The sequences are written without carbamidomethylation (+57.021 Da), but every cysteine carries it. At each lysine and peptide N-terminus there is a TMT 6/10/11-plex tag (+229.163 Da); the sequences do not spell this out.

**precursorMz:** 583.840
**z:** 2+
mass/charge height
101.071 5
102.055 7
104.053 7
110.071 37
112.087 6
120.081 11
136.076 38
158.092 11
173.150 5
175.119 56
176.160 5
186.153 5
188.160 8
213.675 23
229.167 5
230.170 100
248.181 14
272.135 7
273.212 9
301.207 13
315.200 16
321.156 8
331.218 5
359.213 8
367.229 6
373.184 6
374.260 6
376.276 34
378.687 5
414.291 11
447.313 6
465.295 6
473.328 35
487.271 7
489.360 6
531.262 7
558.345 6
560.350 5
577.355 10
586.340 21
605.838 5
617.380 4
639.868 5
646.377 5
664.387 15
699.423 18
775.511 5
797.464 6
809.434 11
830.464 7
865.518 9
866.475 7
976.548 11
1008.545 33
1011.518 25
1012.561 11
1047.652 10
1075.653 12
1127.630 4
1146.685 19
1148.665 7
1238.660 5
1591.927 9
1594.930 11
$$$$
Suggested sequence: ALYSLTNR, high, 95%
Mods: only the fixed ones; Elemental formula: C49[13C]4H88N13[15N]O15; Calculated monoisotopic mass: 1165.6658 Da; Matched intensity: 35%; Bonds covered: 5 of 7; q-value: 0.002; Protein match: Lipid droplet-associated hydrolase (LDAH, Q9H6V9); Neutral mass: 1165.665 Da; Stretches of unproven order: L5-N7
Fragment assignments: 112.087 is R-NH3 immonium; 136.076 is Y immonium; 158.092 is y1-NH3; 175.119 is y1; 230.170 is cleaved tag; 272.135 is y2-NH3; 273.212 is a1; 301.207 is b1; 373.184 is y3-NH3; 414.291 is b2; 577.355 is b3; 646.377 is b4-H2O; 664.387 is b4; 866.475 is y7

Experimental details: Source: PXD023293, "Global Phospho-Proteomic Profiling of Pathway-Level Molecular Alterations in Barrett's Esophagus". This one is from Homo sapiens. Sample details: material: esophageal biopsy; multiplexed: Barrett's esophagus, paired adjacent normal and non-Barrett's control biopsies. Protein cleavage by trypsin. Mass spectrometer: Q Exactive HF-X. Fragments with a clear isotope pattern were recalculated as singly charged ions.